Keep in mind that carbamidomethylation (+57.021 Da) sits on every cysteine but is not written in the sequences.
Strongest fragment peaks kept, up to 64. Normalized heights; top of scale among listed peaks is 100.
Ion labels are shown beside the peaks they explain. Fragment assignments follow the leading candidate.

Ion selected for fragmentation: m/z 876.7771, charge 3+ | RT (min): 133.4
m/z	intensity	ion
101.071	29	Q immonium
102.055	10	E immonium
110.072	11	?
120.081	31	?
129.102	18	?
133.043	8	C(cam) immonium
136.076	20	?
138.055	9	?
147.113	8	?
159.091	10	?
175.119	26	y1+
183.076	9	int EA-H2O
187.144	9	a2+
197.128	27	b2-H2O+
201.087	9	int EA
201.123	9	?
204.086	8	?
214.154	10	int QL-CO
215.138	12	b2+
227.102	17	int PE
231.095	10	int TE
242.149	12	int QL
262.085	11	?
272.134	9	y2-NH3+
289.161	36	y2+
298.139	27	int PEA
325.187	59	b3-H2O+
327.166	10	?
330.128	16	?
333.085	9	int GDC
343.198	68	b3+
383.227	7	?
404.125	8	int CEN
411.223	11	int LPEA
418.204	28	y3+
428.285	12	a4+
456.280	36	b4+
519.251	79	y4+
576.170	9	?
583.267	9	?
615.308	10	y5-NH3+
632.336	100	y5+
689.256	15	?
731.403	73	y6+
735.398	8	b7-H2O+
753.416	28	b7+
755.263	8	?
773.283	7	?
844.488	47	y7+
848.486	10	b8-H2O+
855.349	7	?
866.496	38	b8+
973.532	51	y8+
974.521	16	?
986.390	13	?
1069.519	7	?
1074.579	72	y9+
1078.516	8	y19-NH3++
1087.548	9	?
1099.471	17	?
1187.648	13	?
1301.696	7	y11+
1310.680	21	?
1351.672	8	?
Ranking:
* LTQLPEAIGDCENLTELVLTENR [very strong]
Modified residues: only the fixed ones
Elemental formula: C111H186N30O41S
Precursor mass error: -0.7 ppm
Intensity explained: 76%
From protein: Leucine-rich repeat-containing protein 1 (Lrrc1, Q80VQ1)
Protein positions: 278-300
Species: Mus musculus
Order taken from the database: L1-T2, P5-A7, G9-E12, N13-L14

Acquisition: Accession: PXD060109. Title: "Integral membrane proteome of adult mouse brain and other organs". The biological source of the sample is Mus musculus. Label-free quantitative proteomics of integral membrane fractions from brain and other organs of adult wild-type mice, used to compare the abundance of calcium transport systems (PMCA, NCX, SERCA) across tissues. There is one run per tissue. The sample: genotype: wild type; material: kidney; extract: integral membrane fraction (carbonate-extracted); time: adult. Peptides were generated by digestion with trypsin.